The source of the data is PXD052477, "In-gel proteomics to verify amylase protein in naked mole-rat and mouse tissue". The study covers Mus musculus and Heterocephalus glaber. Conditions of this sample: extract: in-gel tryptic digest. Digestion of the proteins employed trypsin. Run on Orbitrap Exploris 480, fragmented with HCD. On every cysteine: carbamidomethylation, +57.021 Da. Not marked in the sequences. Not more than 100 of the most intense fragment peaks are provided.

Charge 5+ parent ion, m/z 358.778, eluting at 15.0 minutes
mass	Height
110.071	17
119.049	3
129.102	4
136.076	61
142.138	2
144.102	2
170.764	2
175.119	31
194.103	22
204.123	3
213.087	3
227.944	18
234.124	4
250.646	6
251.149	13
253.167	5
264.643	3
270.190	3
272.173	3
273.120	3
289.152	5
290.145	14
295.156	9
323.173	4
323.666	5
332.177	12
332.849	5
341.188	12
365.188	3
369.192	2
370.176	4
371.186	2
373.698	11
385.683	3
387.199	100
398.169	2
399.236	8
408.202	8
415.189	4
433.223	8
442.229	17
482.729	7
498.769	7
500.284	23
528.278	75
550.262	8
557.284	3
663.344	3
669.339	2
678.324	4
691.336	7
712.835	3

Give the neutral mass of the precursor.
1788.854 Da [(m/z − 1.00728) × 5].

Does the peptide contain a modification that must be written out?
No, there is none to report.

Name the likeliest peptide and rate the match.
LHPSDEDIHTANERR
Posterior probability: 99%

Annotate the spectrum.
175.119 y1
110.071 immonium H
442.229 y7(2+)
251.149 b2
373.698 y6(2+)
295.156 y7(3+)
433.223 y7-H2O(2+)
550.262 b5
498.769 y8(2+)
332.849 y8(3+)
323.173 y5(2+)
678.324 y11(2+)
557.284 y4-NH3
365.188 y6-NH3(2+)
712.835 y12-H2O(2+)
371.186 y9(3+)

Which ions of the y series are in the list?
y1, y5, y6, y7, y8, y9 and y11.

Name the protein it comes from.
Argininosuccinate lyase (ASL, A0A0N8ESY0, Heterocephalus glaber), residues 81 to 95 (other genes whose proteins hold it: 1).

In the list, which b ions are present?
b2 and b5.